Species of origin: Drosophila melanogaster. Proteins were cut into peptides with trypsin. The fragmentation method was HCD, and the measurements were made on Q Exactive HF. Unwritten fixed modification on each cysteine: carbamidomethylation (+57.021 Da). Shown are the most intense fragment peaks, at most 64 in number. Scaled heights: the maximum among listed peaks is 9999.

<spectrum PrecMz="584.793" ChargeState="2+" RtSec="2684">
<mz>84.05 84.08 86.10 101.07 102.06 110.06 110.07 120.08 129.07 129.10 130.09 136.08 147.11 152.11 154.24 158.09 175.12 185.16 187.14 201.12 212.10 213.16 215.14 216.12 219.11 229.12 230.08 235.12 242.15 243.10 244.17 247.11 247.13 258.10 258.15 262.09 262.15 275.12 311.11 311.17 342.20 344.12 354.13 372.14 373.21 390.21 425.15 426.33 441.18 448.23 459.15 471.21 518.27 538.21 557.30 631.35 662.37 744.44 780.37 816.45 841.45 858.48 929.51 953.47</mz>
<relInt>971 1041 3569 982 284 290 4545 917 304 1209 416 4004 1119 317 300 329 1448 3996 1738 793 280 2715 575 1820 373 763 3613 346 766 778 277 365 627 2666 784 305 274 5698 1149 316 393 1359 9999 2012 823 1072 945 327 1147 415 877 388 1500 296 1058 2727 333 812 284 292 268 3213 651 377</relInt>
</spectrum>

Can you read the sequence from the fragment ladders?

The precursor appears at m/z 584.793 with charge 2+; its neutral mass is 1167.571 Da.

From a start of water plus a proton (19.018), the y ions read from the C-terminal end:
y1 175.12: +156.10 = R
y2 262.15: +87.03 = S
y(n) 390.21: +128.06 = a gap, perhaps Q, or A + G
y(n) 518.27: +128.06 = Q
y(n) 631.35: +113.08 = L/I
y(n) 744.44: +113.09 = L/I
y(n) 858.48: +114.04 = N
Between the last y ion and the whole peptide (MH+): 310.10 = a gap, perhaps M(+15.99) + Y

Reading the b ions from the N-terminus, with a proton (1.007) as the start:
b2 311.11: +310.10 = a gap, perhaps M(+15.99) + Y
b3 425.15: +114.04 = N

Result: [310.10 Da]NLLQ[128.06 Da]SR, incomplete where a mass is shown. Leu and Ile weigh the same, so both are written L.

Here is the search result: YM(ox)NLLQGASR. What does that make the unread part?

310.10 Da is YM(ox), whose residues add up to 310.099.
128.06 Da is GA, whose residues add up to 128.059.
Calculated mass 1167.571 Da; observed 1167.571 Da.

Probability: 99%
Peak identities:
- immonium Y, 136.08
- immonium L/I, 86.10
- y8, 858.48
- y6, 631.35
- y5, 518.27
- y1, 175.12
- b2, 311.11
- y4, 390.21
- immonium Q, 101.07
- immonium Q-NH3, 84.05
- b3, 425.15
- y7, 744.44
- b2-CH4SO, 247.11
- y1-NH3, 158.09
- y2, 262.15
- y8-NH3, 841.45